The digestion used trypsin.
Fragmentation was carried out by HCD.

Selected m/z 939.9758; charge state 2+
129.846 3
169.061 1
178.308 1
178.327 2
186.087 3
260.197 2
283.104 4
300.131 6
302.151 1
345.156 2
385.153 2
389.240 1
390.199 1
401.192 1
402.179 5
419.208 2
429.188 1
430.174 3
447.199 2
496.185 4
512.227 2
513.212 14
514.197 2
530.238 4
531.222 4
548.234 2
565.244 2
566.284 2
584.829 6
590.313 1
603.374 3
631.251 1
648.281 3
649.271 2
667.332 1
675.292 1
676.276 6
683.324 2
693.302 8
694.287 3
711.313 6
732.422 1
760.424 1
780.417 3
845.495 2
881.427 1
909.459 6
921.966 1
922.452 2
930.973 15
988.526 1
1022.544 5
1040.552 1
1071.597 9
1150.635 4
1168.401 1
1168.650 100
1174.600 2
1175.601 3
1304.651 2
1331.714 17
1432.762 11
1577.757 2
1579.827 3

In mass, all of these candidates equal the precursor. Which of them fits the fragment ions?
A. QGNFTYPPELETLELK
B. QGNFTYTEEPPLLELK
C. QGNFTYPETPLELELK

Chosen: A (QGNFTYPPELETLELK). Matched fragment ions of the b and y series: 15 for A, 11 for B and 12 for C.

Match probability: 99%
Identified fragments: b2-17 169.06; b2 186.09; y2 260.20; b3-17 283.10; b3 300.13; y3 389.24; a4 419.21; b4-18 429.19; b4-17 430.17; b4 447.20; b5-18 530.24; b5-17 531.22; internal-PPELE 566.28; y10^2 584.83; y5 603.37; internal-PPELET 667.33; b6-18 693.30; b6-17 694.29; b6 711.31; y6 732.42; y7 845.50; prec-18^2 930.97; y9 1071.60; y10-18 1150.64; y10 1168.65; y11 1331.71; y12 1432.76; y13 1579.83